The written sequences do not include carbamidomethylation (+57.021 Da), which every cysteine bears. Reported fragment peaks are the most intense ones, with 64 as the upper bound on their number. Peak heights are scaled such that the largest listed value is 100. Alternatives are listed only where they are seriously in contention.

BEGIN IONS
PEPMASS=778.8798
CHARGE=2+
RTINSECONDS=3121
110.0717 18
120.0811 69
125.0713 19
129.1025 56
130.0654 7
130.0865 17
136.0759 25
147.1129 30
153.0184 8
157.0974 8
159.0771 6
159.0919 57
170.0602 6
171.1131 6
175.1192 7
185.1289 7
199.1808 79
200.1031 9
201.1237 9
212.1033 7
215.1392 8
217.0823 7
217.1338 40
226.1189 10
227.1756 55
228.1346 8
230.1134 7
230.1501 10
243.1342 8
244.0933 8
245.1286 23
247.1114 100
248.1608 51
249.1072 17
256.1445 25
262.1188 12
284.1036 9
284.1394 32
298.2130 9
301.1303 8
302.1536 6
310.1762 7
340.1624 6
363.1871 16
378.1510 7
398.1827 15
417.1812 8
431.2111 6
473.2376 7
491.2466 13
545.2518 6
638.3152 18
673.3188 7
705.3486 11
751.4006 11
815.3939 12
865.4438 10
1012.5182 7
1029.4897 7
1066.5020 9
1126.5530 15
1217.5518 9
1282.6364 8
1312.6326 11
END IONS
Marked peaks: {"120.0811": "Imm-F", "129.1025": "y1-H2O+", "130.0865": "y1-NH3+", "147.1129": "y1+", "159.0919": "Imm-W", "217.1338": "a2+", "230.1501": "y2-H2O+", "245.1286": "b2+", "248.1608": "y2+", "363.1871": "y3+", "398.1827": "internal-PWN", "431.2111": "b3+", "473.2376": "y4-H2O+", "491.2466": "y4+", "545.2518": "b4+", "638.3152": "y5+", "705.3486": "y11++", "751.4006": "y6+", "865.4438": "y7+", "1012.5182": "y8+", "1126.5530": "y9+", "1312.6326": "y10+"}
Sequences that fit:
- FPWNFNLFQDTK [99%]
Chemical formula: C76H101N17O19
Error: -0.6 ppm
Cleavages seen: 11 of 11
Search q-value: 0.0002
Source protein: Agmatinase (speB, A0A191W8A9)
Species: Vibrio anguillarum
Order not fixed by the main ion series: none
Further peaks fit a co-eluting peptide: IIIGMDVAASEFYK (2+, m/z 778.91): b2+ 227.1756, y2+ 310.1762, y5+ 673.3188, y7+ 815.3939, y9+ 1029.4897, y11+ 1217.5518

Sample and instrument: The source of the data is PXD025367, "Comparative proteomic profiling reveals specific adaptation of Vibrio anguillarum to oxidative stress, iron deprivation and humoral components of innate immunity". In terms of species, the sample is from Vibrio anguillarum. Proteolytic enzyme: trypsin. The instrument in this experiment was Q Exactive; ions were fragmented by HCD.